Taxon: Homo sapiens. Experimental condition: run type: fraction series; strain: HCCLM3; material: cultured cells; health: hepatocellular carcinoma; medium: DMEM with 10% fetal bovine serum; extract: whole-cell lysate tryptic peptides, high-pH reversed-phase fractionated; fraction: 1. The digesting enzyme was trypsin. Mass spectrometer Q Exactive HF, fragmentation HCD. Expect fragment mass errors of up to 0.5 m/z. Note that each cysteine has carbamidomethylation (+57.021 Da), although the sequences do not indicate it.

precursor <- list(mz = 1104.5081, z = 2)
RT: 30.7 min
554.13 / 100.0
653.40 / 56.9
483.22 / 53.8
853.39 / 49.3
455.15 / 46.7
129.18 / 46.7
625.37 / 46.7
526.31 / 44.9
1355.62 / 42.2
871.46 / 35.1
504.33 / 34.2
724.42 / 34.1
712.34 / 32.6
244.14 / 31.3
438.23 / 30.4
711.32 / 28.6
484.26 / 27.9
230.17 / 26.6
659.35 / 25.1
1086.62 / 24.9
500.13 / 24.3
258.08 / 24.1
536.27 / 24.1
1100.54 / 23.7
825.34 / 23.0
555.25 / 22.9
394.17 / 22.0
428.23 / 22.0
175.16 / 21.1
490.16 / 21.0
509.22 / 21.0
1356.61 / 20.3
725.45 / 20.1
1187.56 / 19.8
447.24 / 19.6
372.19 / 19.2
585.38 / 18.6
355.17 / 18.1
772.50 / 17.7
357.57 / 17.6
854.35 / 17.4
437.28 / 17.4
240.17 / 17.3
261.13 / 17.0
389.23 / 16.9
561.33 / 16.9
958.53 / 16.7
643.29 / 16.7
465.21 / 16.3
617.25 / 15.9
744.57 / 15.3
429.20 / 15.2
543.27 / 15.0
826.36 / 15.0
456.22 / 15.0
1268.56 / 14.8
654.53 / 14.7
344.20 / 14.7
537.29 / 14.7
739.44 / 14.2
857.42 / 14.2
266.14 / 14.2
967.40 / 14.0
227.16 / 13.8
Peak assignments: 261.13 is y2 +NK | 389.23 is y3 +Q | 504.33 is y4 +D | 617.25 is y5 +L | 1100.54 is y9 | 1187.56 is y10 +S | 1355.62 is y12 +PA | 483.22 is b6 | 554.13 is b7 +A | 653.40 is b8 +V | 724.42 is b9 +A | 853.39 is b10 +E | 129.18 is y1-18 | 372.19 is y3-17 | 857.42 is y7-17 | 465.21 is b6-18 | 536.27 is b7-18 | 455.15 is a6 | 526.31 is a7 | 625.37 is a8 | 825.34 is a10 | 555.25 is b7 M+1 | 654.53 is b8 M+1 | 725.45 is b9 M+1 | 854.35 is b10 M+1 | 1356.61 is y12 M+1
Match: SGGSGHAVAEPASPEQELDQNK, 0.99
PTMs: none | Molecular formula: C90H142N28O37 | Monoisotopic mass: 2207.0091 Da | Precursor mass error: -3.4 ppm | Bond coverage: 11 of 21 | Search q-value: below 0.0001 | Source protein: Proliferation marker protein Ki-67 (MKI67, P46013) | Residues: 296-317 | Protein's organism: Homo sapiens | Order taken from the database: S1-H6, P11-A12, P14-E17, N21-K22